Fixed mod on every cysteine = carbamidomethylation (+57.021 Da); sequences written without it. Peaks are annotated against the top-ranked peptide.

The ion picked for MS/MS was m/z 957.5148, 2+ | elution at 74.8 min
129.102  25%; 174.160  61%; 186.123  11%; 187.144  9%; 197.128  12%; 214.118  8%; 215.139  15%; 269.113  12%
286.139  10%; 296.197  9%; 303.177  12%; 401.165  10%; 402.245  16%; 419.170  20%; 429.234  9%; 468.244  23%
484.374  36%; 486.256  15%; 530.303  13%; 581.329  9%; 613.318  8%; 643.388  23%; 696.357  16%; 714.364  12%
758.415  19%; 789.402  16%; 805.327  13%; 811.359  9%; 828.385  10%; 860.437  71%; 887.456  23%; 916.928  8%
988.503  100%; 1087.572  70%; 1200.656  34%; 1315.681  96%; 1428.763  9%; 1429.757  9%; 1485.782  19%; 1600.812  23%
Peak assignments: 303.177 = y2; 402.245 = y3; 530.303 = y4; 643.388 = y5; 758.415 = y6; 887.456 = y7; 988.503 = y8; 1087.572 = y9; 1200.656 = y10; 1315.681 = y11; 1428.763 = y12; 1485.782 = y13; 1600.812 = y14; 215.139 = b2; 429.234 = b4; 486.256 = b5; 714.364 = b7; 197.128 = b2-18; 296.197 = b3-18; 468.244 = b5-18; 581.329 = b6-18; 696.357 = b7-18; 187.144 = a2; 286.139 = internal-DGI; 401.165 = internal-DGID; 1429.757 = y12 M+1
Sequence: ITVDGIDLVTEDLQVQR
Certainty: 0.99
Theoretical neutral mass: 1913.0106 Da
Error: +2.3 ppm
Explained intensity: 67%
Measured neutral mass: 1913.015 Da
Order taken from the database: I1-T2, Q16-R17

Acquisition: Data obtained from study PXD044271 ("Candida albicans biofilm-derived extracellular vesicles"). Species sampled: Candida albicans. Sample conditions: strain: SC5314; material: biofilm-derived extracellular vesicles; medium: RPMI 1640 with HEPES; time: 48 h biofilm growth. Digestion was done with trypsin. The data come from Q Exactive HF.